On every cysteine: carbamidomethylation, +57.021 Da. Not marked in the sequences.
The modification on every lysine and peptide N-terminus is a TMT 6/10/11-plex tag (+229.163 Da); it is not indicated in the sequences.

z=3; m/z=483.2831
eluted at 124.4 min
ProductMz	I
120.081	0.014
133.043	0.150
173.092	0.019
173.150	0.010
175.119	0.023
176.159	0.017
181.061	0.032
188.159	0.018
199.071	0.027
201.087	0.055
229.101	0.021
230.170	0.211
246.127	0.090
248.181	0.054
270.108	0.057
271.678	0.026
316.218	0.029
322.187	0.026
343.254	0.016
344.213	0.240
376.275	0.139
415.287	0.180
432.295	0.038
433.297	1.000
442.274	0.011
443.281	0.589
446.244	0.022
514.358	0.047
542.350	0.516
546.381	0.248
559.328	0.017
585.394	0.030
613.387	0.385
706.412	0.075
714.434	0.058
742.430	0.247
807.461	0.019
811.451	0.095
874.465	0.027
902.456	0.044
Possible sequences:
- NVVAECLGK | high
Theoretical neutral mass: 1446.8270 Da
Precursor error: +0.3 ppm
Share of listed intensity explained: 87%
Neutral mass: 1446.827 Da
Residues whose order the peaks leave open: none
Ions assigned:
immonium C(cam) 133.043
AE-CO internal 173.092
AE internal 201.087
cleaved tag 230.170
a1 316.218
b1 344.213
y1 376.275
a2 415.287
y2 433.297
b2 443.281
a3 514.358
b3 542.350
y3 546.381
a4 585.394
b4 613.387
y4 706.412
a5 714.434
b5 742.430
a6 874.465
b6 902.456

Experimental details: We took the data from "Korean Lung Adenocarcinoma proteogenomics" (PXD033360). In terms of species, the sample is from Homo sapiens. Recorded for this sample: material: lung tissue; clinical group: never-smoker lung adenocarcinoma without EGFR or ALK alteration; extract: tryptic peptides, high-pH reversed-phase fraction, global proteome; fraction: 4. Digestion of the proteins employed trypsin. Instrument: Q Exactive; fragmentation: HCD.